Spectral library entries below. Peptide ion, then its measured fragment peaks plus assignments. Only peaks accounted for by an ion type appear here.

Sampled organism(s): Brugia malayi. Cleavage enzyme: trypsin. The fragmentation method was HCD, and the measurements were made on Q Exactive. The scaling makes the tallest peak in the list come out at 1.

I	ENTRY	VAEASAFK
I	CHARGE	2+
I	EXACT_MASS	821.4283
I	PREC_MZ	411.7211
102.055  0.189 [imm E]
120.081  1.000 [imm F]
129.102  0.572 [y1-H2O+]
130.086  0.395 [y1-NH3+]
143.118  0.794 [a2+]
147.112  0.582 [y1+]
159.076  0.100 [int(AS)]
171.112  0.440 [b2+]
173.092  0.285 [int(AE-CO)]
183.076  0.160 [int(AE-H2O)]
201.086  0.332 [int(AE)]
270.108  0.148 [int(EAS-H2O)]
272.123  0.090 [int(AEA)]
288.118  0.078 [int(EAS)]
294.180  0.451 [y2+]
365.217  0.156 [y3+]
452.249  0.160 [y4+]
523.286  0.373 [y5+]
634.319  0.112 [y6-H2O+]
652.328  0.764 [y6+]
723.365  0.821 [y7+]
Assignment confidence: confident, 99%

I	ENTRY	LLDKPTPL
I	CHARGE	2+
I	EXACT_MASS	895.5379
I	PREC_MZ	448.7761
171.113  0.072 [int(PT-CO)]
181.097  0.100 [int(PT-H2O)]
199.107  0.078 [int(PT)]
199.180  0.591 [a2+]
227.175  0.126 [b2+]
229.154  1.000 [y2+]
244.128  0.085 [int(DK)]
383.228  0.072 [b7++]
427.254  0.122 [y4+]
442.229  0.060 [int(DKPT)]
668.395  0.105 [b6+]
670.376  0.455 [y6+]
783.459  0.157 [y7+]
Assignment confidence: confident, 98%